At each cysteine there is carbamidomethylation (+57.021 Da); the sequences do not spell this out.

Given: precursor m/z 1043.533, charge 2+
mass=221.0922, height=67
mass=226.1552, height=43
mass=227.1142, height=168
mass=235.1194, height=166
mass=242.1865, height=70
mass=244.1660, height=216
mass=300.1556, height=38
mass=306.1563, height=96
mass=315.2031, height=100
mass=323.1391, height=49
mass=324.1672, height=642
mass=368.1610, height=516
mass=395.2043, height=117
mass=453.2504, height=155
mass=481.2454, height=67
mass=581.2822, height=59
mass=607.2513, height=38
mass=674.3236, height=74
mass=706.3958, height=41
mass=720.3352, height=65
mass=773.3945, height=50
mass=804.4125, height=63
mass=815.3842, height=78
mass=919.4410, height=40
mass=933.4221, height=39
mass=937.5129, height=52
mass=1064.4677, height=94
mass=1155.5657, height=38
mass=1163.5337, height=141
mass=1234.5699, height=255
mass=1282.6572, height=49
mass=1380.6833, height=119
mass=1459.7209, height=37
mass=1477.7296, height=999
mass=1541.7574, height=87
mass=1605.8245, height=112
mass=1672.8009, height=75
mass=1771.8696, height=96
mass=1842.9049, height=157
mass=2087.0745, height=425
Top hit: YGFIKPPQHVDVCMVAPK
Estimated confidence: very strong, 99%
Mods: only the fixed ones; Share of listed intensity explained: 56%; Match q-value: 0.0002; From protein: Ketol-acid reductoisomerase (NADP(+)) (ilvC, A0ABY3YYL1); Location: 114-131; Organism: Streptomyces rimosus; Precursor neutral mass: 2085.051 Da
Annotation: 221.0922 [b2], 226.1552 [y2-H2O], 242.1865 [int(IK)], 244.1660 [y2], 315.2031 [y3], 368.1610 [b3], 453.2504 [a4], 481.2454 [b4], 674.3236 [int(PPQHVD)], 706.3958 [b6], 804.4125 [y7], 919.4410 [y8], 1155.5657 [y10], 1282.6572 [b11], 1380.6833 [y12], 1459.7209 [y13-H2O], 1477.7296 [y13], 1541.7574 [b13], 1605.8245 [y14], 1672.8009 [b14], 1771.8696 [b15], 1842.9049 [b16]

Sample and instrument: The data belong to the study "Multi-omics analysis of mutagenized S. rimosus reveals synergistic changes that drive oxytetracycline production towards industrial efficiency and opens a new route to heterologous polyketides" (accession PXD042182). The sample was obtained from Streptomyces rimosus subsp. rimosus. Protein cleavage by trypsin. Acquired on Q Exactive HF. These are deconvoluted peaks, so an ion of higher charge, the precursor included, can appear at its 1+ m/z.